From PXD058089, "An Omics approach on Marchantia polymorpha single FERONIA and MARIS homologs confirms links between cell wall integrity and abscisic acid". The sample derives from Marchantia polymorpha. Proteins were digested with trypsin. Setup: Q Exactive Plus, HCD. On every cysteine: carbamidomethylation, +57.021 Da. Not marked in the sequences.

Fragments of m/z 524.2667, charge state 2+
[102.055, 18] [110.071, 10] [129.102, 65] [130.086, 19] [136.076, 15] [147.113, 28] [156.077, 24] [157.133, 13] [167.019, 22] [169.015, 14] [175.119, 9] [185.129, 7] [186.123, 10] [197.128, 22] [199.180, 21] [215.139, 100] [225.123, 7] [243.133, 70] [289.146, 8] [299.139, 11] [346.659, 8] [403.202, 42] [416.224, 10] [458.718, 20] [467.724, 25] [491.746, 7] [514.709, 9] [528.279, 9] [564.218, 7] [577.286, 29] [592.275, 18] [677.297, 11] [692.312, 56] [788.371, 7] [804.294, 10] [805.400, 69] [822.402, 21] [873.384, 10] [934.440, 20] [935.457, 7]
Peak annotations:
m/z 147.11: y1
m/z 577.29: y4
m/z 289.15: y4++
m/z 692.31: y5
m/z 346.66: y5++
m/z 805.40: y6
m/z 403.20: y6++
m/z 934.44: y7
m/z 467.72: y7++
m/z 243.13: b2
m/z 129.10: y1-H2O
m/z 130.09: y1-NH3
m/z 788.37: y6-NH3
m/z 458.72: y7-H2O++
m/z 225.12: b2-H2O
m/z 215.14: a2
m/z 102.06: E immonium
Best hit: LEIDCNRK (firm)
Mods: only the fixed ones
Calculated mass: 1046.5179 Da
Mass error: +0.9 ppm
Intensity explained: 66%
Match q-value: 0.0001
Observed mass: 1046.519 Da